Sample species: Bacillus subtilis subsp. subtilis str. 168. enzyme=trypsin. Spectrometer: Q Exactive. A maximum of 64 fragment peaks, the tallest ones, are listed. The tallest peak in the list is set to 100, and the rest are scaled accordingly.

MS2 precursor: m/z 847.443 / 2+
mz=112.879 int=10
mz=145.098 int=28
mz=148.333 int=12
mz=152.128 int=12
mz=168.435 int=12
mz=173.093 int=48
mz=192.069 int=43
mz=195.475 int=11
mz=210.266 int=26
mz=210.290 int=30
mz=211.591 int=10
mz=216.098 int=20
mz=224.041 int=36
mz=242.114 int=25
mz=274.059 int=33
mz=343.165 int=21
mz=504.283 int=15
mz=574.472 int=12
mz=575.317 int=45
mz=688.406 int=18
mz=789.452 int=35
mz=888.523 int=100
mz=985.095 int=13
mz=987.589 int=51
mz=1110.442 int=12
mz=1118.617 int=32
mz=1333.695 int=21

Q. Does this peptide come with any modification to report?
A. None to report.

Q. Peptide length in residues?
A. The peptide is 16 residues long.

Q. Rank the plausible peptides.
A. {"TASTNTMVVTIAQQTK": "99%"}

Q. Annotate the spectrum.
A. a2 at 145.10 | b2 at 173.09 | internal TN at 216.10 | b3-H2O at 242.11 | b4-H2O at 343.17 | y4 at 504.28 | y5 at 575.32 | y6 at 688.41 | y7 at 789.45 | y8 at 888.52 | y9 at 987.59 | y10 at 1118.62

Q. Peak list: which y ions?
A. y4, y5, y6, y7, y8, y9 and y10.

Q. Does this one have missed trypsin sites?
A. No, none.

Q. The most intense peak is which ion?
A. m/z 888.523 is y8: the last 8 residues (VTIAQQTK), charge 1+.